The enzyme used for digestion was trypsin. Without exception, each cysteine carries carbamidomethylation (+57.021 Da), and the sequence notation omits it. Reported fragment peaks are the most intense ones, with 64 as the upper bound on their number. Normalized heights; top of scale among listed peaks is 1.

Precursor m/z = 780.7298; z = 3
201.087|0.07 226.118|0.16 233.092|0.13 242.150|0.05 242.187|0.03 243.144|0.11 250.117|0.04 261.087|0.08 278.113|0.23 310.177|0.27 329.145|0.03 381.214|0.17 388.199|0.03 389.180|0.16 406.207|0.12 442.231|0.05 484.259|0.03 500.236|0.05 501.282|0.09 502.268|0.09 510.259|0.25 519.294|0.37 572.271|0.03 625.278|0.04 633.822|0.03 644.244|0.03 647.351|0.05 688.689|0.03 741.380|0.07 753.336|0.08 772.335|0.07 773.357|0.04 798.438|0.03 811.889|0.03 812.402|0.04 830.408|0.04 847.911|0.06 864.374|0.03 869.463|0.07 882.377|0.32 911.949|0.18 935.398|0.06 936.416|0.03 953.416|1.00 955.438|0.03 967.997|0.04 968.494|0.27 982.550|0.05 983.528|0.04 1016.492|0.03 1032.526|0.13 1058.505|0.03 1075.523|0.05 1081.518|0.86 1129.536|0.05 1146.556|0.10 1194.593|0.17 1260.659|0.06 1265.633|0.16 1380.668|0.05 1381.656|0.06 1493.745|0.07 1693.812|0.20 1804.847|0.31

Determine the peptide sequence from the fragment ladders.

The precursor appears at m/z 780.7298 with charge 3+; its neutral mass is 2339.168 Da.

Stepping through the y ions from the C-terminus, beginning from water plus a proton (19.018):
y2 310.177: +291.159 = a gap (could be K + Y, in either order)
y3 381.214: +71.037 = A
y4 510.259: +129.045 = E
y5 625.278: +115.019 = D
y6 753.336: +128.058 = Q
y7 882.377: +129.041 = E
y8 953.416: +71.039 = A
y9 1081.518: +128.102 = K
y10 1194.593: +113.075 = L/I
y11 1265.633: +71.040 = A
y12 1380.668: +115.035 = D
y13 1493.745: +113.077 = L/I
y15 1693.812: +200.067 = a gap (could be A + E, in either order)
Remaining mass between the last y ion and MH+: 646.36 = an unresolved gap

b series, read from the N-terminus, beginning at a proton (1.007):
b2 278.113: +277.106 = a gap (could be N + Y, in either order)
b3 406.207: +128.094 = K
b4 519.294: +113.087 = L/I
b5 647.351: +128.057 = Q
b ion 1075.523: +428.172 = an unresolved gap

Sequence with mass gaps: <277.106>KLQ<200.067>LDALKAEQDEA<291.159>. Each L may be isoleucine.

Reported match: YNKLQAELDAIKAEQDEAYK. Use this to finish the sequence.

- YN: calculated 277.106, observed 277.106
- AE: calculated 200.080, observed 200.067
- YK: calculated 291.158, observed 291.159
Whole peptide: calculated 2339.165 Da, measured 2339.168.

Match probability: 0.99
Interpreted peaks: 201.087 internal-AE, 242.150 internal-LQ, 242.187 internal-KL, 243.144 internal-NK, 250.117 a2, 261.087 b2-NH3, 278.113 b2, 310.177 y2, 329.145 internal-QAE, 381.214 y3, 388.199 b3-H2O, 389.180 b3-NH3, 406.207 b3, 442.231 internal-LQAE, 501.282 b4-H2O, 502.268 b4-NH3, 510.259 y4, 519.294 b4, 625.278 y5, 647.351 b5, 753.336 y6, 811.889 y14^2+, 830.408 b7-NH3, 864.374 y7-H2O, 882.377 y7, 935.398 y8-H2O, 953.416 y8, 967.997 y17^2+, 1058.505 b9-NH3, 1075.523 b9, 1081.518 y9, 1129.536 b10-NH3, 1194.593 y10, 1265.633 y11, 1380.668 y12, 1493.745 y13, 1693.812 y15, 1804.847 y16-NH3